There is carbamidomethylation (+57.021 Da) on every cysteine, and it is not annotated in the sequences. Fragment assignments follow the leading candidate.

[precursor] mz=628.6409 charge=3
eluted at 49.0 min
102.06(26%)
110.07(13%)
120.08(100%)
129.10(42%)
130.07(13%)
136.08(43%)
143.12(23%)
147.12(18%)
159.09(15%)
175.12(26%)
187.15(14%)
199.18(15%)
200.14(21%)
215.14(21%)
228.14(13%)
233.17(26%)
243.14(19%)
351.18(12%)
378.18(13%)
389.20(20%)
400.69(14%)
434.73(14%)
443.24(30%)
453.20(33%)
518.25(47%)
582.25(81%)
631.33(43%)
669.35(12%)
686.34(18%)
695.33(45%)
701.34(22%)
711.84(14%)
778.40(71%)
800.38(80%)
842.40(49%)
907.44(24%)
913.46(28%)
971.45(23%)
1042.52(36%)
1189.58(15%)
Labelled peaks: E immonium at 102.06, H immonium at 110.07, F immonium at 120.08, Y immonium at 136.08, y1 at 175.12, a2 at 187.15, int NI-CO at 200.14, b2 at 215.14, int NI at 228.14, int IE at 243.14, y3-CH4SO at 389.20, b7^2 at 400.69, y3 at 453.20, y4-CH4SO at 518.25, y4 at 582.25, y5-CH4SO at 631.33, b6 at 686.34, y5 at 695.33, y6-CH4SO at 778.40, b7 at 800.38, y6 at 842.40, b8 at 913.46, y7 at 971.45, b9 at 1042.52, b10 at 1189.58
Peptide call: LTNHGYNIEFIEMM[+15.9949]R (50%); LTNHGYNIEFIEM[+15.9949]MR (45%)
Organism: Brochothrix thermosphacta

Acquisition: Experimental condition: material: bacterial cells; medium: meat simulation medium; time: exponential growth phase. Proteins were digested with trypsin. Fragmentation: HCD; instrument: Q Exactive HF-X.